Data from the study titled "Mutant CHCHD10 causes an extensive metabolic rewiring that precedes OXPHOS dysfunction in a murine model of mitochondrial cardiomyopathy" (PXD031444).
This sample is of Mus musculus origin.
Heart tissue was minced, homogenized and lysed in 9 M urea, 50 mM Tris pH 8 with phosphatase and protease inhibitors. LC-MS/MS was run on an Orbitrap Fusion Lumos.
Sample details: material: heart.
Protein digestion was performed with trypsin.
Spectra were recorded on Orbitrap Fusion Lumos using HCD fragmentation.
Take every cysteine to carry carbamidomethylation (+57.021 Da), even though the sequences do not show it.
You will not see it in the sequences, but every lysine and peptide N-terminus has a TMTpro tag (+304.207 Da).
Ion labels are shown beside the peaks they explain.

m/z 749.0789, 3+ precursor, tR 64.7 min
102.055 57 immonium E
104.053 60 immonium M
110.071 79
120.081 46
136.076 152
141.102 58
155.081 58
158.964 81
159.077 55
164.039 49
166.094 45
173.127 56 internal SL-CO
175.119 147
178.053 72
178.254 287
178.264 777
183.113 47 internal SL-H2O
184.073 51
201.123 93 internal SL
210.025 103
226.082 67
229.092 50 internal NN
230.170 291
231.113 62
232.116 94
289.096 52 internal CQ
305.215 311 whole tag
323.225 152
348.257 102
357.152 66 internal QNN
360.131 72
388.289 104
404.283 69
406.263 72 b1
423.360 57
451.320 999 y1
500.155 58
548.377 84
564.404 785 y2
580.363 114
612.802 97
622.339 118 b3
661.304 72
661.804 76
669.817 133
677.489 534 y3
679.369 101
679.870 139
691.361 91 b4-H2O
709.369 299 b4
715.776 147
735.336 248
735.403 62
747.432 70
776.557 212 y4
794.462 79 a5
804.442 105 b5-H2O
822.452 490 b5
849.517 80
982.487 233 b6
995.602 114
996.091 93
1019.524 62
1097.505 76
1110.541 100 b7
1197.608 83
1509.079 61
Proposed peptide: TSESLCQNNMVILK
Match confidence: 0.99
Alternative assignments: none in contention
PTMs: only the fixed ones; Error: +2.0 ppm; Bond coverage: 10 of 13; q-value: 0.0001; From protein: Exportin-1 (Xpo1, Q6P5F9); Protein positions: 159-172; Measured neutral mass: 2244.215 Da